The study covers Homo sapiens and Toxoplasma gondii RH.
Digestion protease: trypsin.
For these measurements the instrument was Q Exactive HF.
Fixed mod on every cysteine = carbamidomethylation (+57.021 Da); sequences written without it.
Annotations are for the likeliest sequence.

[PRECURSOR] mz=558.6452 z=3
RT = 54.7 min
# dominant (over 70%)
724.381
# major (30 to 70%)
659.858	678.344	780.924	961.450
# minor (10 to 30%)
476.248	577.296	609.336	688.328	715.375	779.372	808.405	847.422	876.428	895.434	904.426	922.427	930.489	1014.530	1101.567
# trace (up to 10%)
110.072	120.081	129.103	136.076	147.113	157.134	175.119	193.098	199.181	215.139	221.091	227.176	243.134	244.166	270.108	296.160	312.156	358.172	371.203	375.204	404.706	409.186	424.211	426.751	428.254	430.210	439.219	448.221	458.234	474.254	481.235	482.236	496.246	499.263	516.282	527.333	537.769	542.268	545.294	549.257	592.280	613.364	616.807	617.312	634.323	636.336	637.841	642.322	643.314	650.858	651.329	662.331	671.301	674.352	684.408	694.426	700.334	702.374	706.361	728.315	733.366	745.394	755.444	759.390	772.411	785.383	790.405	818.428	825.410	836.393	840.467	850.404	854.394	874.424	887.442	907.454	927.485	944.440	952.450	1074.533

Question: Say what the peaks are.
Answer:
175.119: y(1) +R
527.333: y(5)
516.282: y(10)^2+
609.336: y(12)^2+ +VS
659.858: y(13)^2+ +T
724.381: y(14)^2+ +E
780.924: y(15)^2+ +L
227.176: b(2) +LL
840.467: y(8)-NH3
1014.530: y(10)-NH3
1101.567: y(11)-NH3
650.858: y(13)-H2O^2+
715.375: y(14)-H2O^2+
772.411: y(15)-NH3^2+
199.181: a(2)

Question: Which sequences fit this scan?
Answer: LLETVSSSSSRPGVVR
P(correct): 0.99

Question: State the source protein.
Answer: Oxidoreductase, short chain dehydrogenase/reductase family protein (BN1205_023850, B6KJP0, Toxoplasma gondii), residues 170 to 185.

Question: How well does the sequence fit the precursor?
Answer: A theoretical m/z of 558.6442 puts the error at +1.8 ppm.

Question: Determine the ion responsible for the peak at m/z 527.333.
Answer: m/z 527.333 is labelled y(5), which refers to the last 5 residues (PGVVR), charge 1+.